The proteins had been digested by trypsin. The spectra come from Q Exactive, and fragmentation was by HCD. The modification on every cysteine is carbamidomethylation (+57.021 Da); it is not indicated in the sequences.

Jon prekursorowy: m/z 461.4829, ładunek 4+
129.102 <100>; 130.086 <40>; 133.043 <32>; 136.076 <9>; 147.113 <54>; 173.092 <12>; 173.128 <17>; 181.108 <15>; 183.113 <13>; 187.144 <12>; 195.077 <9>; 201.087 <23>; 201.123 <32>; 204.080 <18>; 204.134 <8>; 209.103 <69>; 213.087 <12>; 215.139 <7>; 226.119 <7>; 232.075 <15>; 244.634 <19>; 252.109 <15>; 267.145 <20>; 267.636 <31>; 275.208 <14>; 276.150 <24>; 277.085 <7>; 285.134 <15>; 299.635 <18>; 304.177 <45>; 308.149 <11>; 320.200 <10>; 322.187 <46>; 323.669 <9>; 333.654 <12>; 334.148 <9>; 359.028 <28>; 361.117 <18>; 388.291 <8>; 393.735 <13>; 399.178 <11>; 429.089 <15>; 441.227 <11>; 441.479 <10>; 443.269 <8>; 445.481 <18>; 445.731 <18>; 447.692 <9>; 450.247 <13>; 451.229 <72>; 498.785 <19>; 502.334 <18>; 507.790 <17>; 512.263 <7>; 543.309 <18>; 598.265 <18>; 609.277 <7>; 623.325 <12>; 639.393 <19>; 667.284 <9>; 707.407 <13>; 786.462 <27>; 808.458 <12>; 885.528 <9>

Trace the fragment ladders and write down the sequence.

Precursor at m/z 461.4829 and 4+, hence neutral mass 1841.902 Da.

We read the y series from the C-terminus, starting from water plus a proton (19.018):
y1 147.113: +128.095 = K
y2 275.208: +128.095 = K
y3 388.291: +113.083 = L/I
y4 502.334: +114.043 = N
y5 639.393: +137.059 = H
y6 786.462: +147.069 = F
y7 885.528: +99.066 = V
MH+ exceeds the last y ion by 957.38, corresponding to an unassigned stretch

The b series is read from the N-terminus and starts from a proton (1.007):
b2 209.103: +208.096 = a gap that fits A + H (order open)
b3 322.187: +113.084 = L/I
b4 451.229: +129.042 = a mass that would fit E
b5 598.265: +147.036 = M(+15.99)

Between the cleavages of b 598.265 and y 885.528, by the precursor mass: 360.12 = an unassigned stretch

What the steps support is <gap 208.096>L<gap 129.042>M[+15.9949]<gap 360.12>VFHNLKK; they leave the rest open. L is written for L/I.

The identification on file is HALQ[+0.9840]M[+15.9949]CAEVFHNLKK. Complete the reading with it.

HA accounts for the 208.096 gap (calc. 208.096).
Q[+0.9840] accounts for the 129.042 gap (calc. 129.043).
C[+57.0215]AE accounts for the 360.12 gap (calc. 360.110).
Peptide mass: 1841.892 Da (calculated).

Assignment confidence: 99%
Annotated peaks: y1-H2O+ (129.10), y1-NH3+ (130.09), C(cam) immonium (133.04), y1+ (147.11), internal-AE-CO (173.09), a2+ (181.11), internal-AE (201.09), internal-CA-CO (204.08), b2+ (209.10), b4++ (226.12), internal-CA (232.08), internal-HN (252.11), y2+ (275.21), internal-Q[+0.9840]M[+15.9949] (277.09), internal-FH (285.13), b5++ (299.64), b3-H2O+ (304.18), y5++ (320.20), b3+ (322.19), internal-CAE (361.12), y3+ (388.29), y6++ (393.74), internal-FHN (399.18), y7++ (443.27), prec-CH4SO++++ (445.48), prec-CH4SO++++ 13C (445.73), b4+ (451.23), y8-H2O++ (498.79), y4+ (502.33), y8++ (507.79), internal-FHNL (512.26), y9++ (543.31), b5+ (598.27), y10++ (623.33), y5+ (639.39), y6+ (786.46), y7+ (885.53)